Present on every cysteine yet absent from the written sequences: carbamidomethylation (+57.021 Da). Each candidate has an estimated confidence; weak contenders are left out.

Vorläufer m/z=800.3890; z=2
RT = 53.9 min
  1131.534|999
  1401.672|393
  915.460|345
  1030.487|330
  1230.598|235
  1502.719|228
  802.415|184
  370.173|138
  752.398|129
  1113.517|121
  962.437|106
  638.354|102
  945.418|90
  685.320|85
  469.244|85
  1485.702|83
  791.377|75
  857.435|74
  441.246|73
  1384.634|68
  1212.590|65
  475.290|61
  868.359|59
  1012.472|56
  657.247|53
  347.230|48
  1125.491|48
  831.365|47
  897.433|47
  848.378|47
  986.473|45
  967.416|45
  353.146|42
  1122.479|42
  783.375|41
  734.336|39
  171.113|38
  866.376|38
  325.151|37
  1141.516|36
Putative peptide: PTGNVTDYNYQTVK
Confidence: 99%
Modifications: none | Chemical formula: C70H106N18O25 | Explained intensity: 80% | Bond coverage: 10 of 13 | Neutral mass: 1598.763 Da | Order not fixed by the main ion series: G3-N4, T12-K14
Annotation: 1131.534: y9+; 1401.672: y12+; 915.460: y7+; 1030.487: y8+; 1230.598: y10+; 1502.719: y13+; 370.173: b4+; 752.398: y6+; 1113.517: y9-H2O+; 638.354: y5+; 685.320: b7+; 469.244: b5+; 1485.702: y13-NH3+; 791.377: prec-H2O++; 441.246: a5+; 1384.634: y12-NH3+; 1212.590: y10-H2O+; 475.290: y4+; 1012.472: y8-H2O+; 347.230: y3+; 1125.491: b10+; 848.378: b8+; 353.146: b4-NH3+; 171.113: a2+

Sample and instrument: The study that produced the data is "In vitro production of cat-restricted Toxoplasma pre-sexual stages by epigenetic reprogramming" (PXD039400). Species listed for the study: Homo sapiens and Toxoplasma gondii RH. The proteins were cleaved with trypsin. Acquisition instrument: Q Exactive HF.